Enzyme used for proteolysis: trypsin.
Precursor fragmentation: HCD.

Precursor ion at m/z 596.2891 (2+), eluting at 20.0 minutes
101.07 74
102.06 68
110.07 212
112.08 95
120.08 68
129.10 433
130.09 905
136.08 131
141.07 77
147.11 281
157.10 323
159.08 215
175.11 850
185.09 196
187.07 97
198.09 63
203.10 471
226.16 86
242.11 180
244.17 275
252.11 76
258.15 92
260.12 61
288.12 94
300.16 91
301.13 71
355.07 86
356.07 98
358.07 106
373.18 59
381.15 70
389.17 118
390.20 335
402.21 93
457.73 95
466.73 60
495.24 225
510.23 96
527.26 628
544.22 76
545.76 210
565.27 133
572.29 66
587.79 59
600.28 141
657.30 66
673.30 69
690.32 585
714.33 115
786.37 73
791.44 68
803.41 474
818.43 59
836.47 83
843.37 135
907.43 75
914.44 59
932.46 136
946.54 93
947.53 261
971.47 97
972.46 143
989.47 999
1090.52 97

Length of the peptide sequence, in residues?
10 residues long.

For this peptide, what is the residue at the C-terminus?
Lysine, symbol K.

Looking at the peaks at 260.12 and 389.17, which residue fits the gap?
A gap of 129.05 fits glutamate (E), residue mass 129.04.

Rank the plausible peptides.
1. TTGELYHNEK (prob. 99%)

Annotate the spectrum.
102.06  imm(E)
110.07  imm(H)
129.10  y1-H2O
130.09  y1-NH3
136.08  imm(Y)
141.07  TG-H2O internal
147.11  y1
159.08  TG internal
175.11  a2
185.09  b2-H2O
187.07  GE internal
203.10  b2
242.11  b3-H2O
252.11  HN internal
258.15  y2-H2O
260.12  b3
288.12  TGE internal
300.16  GEL internal
301.13  YH internal
373.18  y3-NH3
381.15  HNE internal
389.17  b4
390.20  y3
402.21  y6(2+)
457.73  y7-H2O(2+)
466.73  y7(2+)
495.24  y8(2+)
510.23  y4-NH3
527.26  y4
544.22  YHNE internal
545.76  y9(2+)
673.30  y5-NH3
690.32  y5
803.41  y6
914.44  y7-H2O
932.46  y7
971.47  y8-H2O
989.47  y8
1090.52  y9

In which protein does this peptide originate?
Probable oxidoreductase AIM17 (AIM17, P23180), residues 80 to 89.

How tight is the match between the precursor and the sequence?
The theoretical m/z is 596.2857, which gives an error of +5.8 ppm.

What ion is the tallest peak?
The peak at m/z 989.47 is y8: the last 8 residues (GELYHNEK), charge 1+.

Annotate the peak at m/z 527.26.
Peak at m/z 527.26, assigned y4: the last 4 residues (HNEK), charge 1+.